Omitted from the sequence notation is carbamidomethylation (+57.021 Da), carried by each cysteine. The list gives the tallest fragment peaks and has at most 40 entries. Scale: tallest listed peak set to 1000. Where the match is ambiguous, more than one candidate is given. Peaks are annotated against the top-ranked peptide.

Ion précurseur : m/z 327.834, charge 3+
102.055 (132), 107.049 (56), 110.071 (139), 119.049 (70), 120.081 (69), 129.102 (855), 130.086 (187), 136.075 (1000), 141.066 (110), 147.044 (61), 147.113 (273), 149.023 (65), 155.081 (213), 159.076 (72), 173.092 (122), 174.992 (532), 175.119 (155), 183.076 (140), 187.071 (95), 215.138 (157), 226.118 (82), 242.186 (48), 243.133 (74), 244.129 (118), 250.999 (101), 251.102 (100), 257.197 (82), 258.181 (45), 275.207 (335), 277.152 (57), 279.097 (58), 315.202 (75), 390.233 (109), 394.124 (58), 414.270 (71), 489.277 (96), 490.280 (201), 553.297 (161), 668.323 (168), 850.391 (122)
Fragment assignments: 102.055 = immonium E | 129.102 = y1-H2O | 130.086 = y1-NH3 | 136.075 = immonium Y | 147.113 = y1 | 159.076 = internal-AD-CO | 187.071 = internal-AD | 215.138 = a2 | 243.133 = b2 | 244.129 = internal-DK | 251.102 = internal-DY-CO | 257.197 = y2-H2O | 258.181 = y2-NH3 | 275.207 = y2 | 277.152 = y4++ | 279.097 = internal-DY | 390.233 = y3 | 394.124 = internal-DYD | 553.297 = y4 | 668.323 = y5 | 850.391 = y7-H2O
Ranked matches: {"LEADYDKK": "99%"}
Calculated mass: 980.4815 Da
Bond coverage: 6 of 7
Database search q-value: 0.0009
Protein: Regulator of nonsense transcripts 1 (Upf1, Q9EPU0)
Position in protein: 307-314
Organism: Mus musculus
Precursor neutral mass: 980.480 Da
Order taken from the database: L1-E2

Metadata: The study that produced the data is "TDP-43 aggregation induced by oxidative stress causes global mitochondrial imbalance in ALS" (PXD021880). The biological material was derived from Mus musculus. Enzyme used for proteolysis: trypsin. Mass spectrometer used: Q Exactive HF. Peaks come from MaxQuant's processed lists, in which most multiply charged fragments are given as 1+.